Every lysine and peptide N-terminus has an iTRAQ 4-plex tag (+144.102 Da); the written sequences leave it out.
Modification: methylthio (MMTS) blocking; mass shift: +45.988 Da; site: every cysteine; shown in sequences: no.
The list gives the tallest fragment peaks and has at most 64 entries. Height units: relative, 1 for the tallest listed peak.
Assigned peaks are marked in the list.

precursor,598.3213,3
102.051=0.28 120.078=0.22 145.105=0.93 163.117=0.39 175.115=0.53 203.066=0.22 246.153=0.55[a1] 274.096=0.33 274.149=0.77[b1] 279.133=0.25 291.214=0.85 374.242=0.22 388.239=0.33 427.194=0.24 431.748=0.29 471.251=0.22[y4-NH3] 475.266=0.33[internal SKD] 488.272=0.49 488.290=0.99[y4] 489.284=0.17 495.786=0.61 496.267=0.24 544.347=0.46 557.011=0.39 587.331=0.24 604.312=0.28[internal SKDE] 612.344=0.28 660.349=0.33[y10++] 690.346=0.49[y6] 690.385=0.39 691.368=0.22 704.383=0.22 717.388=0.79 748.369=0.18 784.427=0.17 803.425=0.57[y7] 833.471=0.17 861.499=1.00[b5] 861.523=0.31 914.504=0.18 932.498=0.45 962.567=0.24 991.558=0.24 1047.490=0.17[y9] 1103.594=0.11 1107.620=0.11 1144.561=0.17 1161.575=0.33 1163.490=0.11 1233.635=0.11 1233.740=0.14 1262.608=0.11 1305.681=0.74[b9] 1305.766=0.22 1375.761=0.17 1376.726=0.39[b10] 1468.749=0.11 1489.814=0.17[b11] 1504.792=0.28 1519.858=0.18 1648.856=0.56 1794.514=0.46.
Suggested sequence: EISKDEISDALER, 0.99
Mods: only the fixed ones
Theoretical neutral mass: 1791.9458 Da
Mass error: -2.1 ppm
Cleavages seen: 9 of 12
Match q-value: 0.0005
Order not shown by the fragments: I2-S3, S8-D9, E12-R13

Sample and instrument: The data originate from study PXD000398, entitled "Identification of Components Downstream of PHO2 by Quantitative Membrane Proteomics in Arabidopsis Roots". Source organism: Arabidopsis thaliana. Experimental condition: material: root; fraction: SCX fraction 48. The protease used was trypsin. Measurements were performed with TripleTOF 5600 as the instrument.